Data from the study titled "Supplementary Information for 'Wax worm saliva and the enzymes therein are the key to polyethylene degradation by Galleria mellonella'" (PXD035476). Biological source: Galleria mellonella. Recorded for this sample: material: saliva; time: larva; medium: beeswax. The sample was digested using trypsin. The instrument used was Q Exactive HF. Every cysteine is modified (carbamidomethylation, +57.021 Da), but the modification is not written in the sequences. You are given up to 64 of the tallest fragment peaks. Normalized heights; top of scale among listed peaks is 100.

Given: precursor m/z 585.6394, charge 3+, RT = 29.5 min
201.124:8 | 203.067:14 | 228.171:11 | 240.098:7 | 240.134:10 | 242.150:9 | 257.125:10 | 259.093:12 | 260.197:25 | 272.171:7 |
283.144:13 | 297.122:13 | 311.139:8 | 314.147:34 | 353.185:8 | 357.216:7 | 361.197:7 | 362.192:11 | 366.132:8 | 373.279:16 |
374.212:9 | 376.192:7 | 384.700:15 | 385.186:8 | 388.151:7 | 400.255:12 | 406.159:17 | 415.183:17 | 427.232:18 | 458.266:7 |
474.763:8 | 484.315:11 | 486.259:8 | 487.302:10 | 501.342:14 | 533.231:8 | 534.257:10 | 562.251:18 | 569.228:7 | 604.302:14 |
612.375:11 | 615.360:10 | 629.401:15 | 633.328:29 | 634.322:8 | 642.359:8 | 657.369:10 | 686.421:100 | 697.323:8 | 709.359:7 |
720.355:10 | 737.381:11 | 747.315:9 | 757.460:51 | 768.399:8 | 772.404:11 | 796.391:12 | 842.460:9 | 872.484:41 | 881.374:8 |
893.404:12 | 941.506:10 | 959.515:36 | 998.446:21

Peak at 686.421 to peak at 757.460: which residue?
The spacing of 71.039 matches alanine (A), whose residue mass is 71.037.

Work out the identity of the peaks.
y2: 260.197
y3: 373.279
y4: 501.342
y5: 629.401
y6: 686.421
y7: 757.460
y8: 872.484
y9: 959.515
b2: 228.171
b3: 357.216
b4: 486.259
b5: 633.328
b6: 796.391
b8: 998.446
y4-NH3: 484.315
y5-NH3: 612.375
y9-H2O: 941.506
a4: 458.266
a6: 768.399
internal SD: 203.067
internal QI: 242.150
internal QQ: 257.125
internal EE: 259.093
internal FY-CO: 283.144
internal FY: 311.139
internal GQQ: 314.147
internal YSD: 366.132
internal AGQQ: 385.186
internal EEF-H2O: 388.151
internal EEF: 406.159
internal GQQI: 427.232
internal KEEF: 534.257
internal EEFY: 569.228

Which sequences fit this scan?
VKEEFYSDAGQQIIK
Estimated probability: 99%

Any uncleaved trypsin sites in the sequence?
n = 1; after K2.

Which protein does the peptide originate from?
Uncharacterized protein LOC113512285 (LOC113512285, A0A6J1WDY5), residues 50 to 64.

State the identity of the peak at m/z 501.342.
At m/z 501.342: y4, corresponding to the last 4 residues (QIIK), charge 1+.